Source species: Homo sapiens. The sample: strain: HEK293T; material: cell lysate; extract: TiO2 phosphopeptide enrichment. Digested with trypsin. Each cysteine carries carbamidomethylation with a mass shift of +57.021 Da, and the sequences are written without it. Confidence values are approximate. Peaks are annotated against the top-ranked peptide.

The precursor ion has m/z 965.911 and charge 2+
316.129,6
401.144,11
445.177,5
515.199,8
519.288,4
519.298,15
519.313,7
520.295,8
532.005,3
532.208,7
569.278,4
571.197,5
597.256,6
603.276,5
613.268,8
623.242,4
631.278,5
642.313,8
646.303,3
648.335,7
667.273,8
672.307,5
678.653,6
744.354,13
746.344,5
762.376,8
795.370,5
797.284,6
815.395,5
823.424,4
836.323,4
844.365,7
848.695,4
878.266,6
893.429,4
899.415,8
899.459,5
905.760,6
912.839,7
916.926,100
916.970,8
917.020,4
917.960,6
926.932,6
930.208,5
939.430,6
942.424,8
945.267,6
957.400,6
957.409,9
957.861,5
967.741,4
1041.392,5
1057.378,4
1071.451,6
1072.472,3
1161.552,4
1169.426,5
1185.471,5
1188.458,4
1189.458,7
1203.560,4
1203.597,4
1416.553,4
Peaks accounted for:
a3 316.13
b4 445.18
y4 519.29
b5 532.21
a6 603.28
b6-H2O 613.27
b6 631.28
y5 648.34
b7 744.35
y7 762.38
parent-H3PO4^2 916.93
b9-H3PO4 942.42
parent-NH3^2 957.40
b10-H3PO4 1071.45
b10 1169.43
Ranked matches: {"PMDTSVLS(ph)EEGGEPFQK": 0.99}
Modifications: phosphorylation on S8
Formula: C79H124N19O33PS
Calculated monoisotopic mass: 1929.8067 Da
Protein match: TP53-binding protein 1 (TP53BP1, Q12888)
Residues: 391-407
Precursor neutral mass: 1929.807 Da